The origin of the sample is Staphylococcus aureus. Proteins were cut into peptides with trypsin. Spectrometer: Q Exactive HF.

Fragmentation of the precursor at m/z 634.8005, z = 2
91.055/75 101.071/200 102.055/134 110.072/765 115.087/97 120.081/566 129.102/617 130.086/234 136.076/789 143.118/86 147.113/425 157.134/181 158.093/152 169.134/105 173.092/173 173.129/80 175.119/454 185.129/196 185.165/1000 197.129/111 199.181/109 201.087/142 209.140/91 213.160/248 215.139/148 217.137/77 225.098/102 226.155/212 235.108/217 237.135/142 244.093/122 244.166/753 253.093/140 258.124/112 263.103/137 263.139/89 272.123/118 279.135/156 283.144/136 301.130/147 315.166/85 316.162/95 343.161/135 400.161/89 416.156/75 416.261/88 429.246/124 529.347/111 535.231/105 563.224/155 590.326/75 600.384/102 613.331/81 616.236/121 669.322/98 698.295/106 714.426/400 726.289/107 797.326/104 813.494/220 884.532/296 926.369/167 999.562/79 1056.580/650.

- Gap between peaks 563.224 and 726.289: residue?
  Gap 163.065: tyrosine (Y), residue mass 163.063.

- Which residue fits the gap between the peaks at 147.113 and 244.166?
  The gap comes to 97.053. The residue that fits is proline (P), residue mass 97.053.

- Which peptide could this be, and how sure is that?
  YFDHYAEVPK [very high, 99%]

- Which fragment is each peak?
  102.055 imm(E); 110.072 imm(H); 120.081 imm(F); 129.102 y(1)-H2O; 130.086 y(1)-NH3; 136.076 imm(Y); 147.113 y(1); 226.155 y(2)-H2O; 244.166 y(2); 283.144 a(2); 400.161 internal FDH; 416.156 internal DHY; 535.231 a(4); 563.224 b(4); 698.295 a(5); 726.289 b(5); 797.326 b(6); 926.369 b(7)

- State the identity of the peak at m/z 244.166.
  The ion y(2) gives the peak at m/z 244.166; it corresponds to the last 2 residues (PK), charge 1+.

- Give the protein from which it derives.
  Elongation factor G (fusA, P68790), residues 671 to 680; it is shared, with other genes numbering 1.

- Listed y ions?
  y1 and y2.

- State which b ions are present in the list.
  b4, b5, b6 and b7.